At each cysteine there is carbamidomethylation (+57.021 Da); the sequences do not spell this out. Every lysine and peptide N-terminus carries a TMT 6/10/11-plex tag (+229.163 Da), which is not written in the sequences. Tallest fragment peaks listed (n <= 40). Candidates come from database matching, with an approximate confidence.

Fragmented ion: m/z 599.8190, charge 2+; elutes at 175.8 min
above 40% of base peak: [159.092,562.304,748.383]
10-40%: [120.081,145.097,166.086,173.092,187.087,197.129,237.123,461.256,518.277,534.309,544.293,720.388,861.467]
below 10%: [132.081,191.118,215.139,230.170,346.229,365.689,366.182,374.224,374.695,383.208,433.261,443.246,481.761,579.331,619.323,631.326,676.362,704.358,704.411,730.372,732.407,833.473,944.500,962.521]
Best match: GSSTWLTAF
Match confidence: 0.99
Theoretical neutral mass: 1197.6233 Da; Error: +0.1 ppm; Matched intensity: 88%; Cleavages seen: 7 of 8; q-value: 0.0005; Protein match: Complement C4-B (C4B, P0C0L5); Protein's organism: Homo sapiens; Termini: one end was not made by the enzyme; Order taken from the database: G1-S2
Matched peaks:
b4	562.304
b5	748.383
immonium W	159.092
a5	720.388
b4-H2O	544.293
y1	166.086
a4	534.309
b3	461.256
immonium F	120.081
int. TA-CO	145.097
b6	861.467
int. TA	173.092
y2	237.123
int. LT-H2O	197.129
b5-H2O	730.372
b7-H2O	944.500
intact tag	230.170
y5-H2O	619.323
b2	374.224
a3	433.261
a6	833.473
int. LT	215.139
b3-H2O	443.246
b7	962.521
a2	346.229

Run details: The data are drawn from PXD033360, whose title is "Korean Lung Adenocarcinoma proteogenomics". Sample organism: Homo sapiens. Sample conditions: material: lung tissue; clinical group: never-smoker lung adenocarcinoma without EGFR or ALK alteration; extract: tryptic peptides, high-pH reversed-phase fraction, global proteome; fraction: 9. Enzyme: trypsin. For these measurements the instrument was Q Exactive and fragmentation was done by HCD.